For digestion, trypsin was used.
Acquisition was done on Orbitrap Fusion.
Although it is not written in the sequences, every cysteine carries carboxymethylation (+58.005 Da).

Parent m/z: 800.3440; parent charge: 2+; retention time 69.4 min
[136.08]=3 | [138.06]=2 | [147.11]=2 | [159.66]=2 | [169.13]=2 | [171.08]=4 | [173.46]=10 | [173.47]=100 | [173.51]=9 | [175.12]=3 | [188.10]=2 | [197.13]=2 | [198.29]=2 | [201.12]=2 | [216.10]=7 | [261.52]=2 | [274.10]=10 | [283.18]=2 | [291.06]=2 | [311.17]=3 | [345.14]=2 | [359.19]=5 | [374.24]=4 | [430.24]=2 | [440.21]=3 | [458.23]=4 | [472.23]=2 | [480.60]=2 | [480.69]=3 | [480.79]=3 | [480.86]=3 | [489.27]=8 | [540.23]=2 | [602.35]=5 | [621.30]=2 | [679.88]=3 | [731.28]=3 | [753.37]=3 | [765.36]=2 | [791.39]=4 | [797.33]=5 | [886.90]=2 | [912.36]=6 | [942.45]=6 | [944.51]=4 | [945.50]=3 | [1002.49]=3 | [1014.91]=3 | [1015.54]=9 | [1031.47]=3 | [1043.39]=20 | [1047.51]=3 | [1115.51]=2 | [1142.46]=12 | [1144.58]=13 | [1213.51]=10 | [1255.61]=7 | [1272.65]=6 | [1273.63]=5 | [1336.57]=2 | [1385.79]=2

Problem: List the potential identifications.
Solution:
* TGDIAVMDEQGFCR (very strong, 99%)

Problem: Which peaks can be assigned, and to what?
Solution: y1 175.12 | b3 274.10 | b5-H2O 440.21 | b5 458.23 | y4 540.23 | y6 797.33 | y7 912.36 | y8 1043.39 | y9 1142.46 | y10 1213.51

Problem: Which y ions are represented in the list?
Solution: y1, y4, y6, y7, y8, y9 and y10.

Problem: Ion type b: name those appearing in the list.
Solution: b3 and b5.

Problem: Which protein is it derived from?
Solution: Medium-chain acyl-CoA ligase ACSF2, mitochondrial (ACSF2, A0A8D1GYE4), residues 617 to 630 (shared; other genes: 26).

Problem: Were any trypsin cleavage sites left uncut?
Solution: It has none.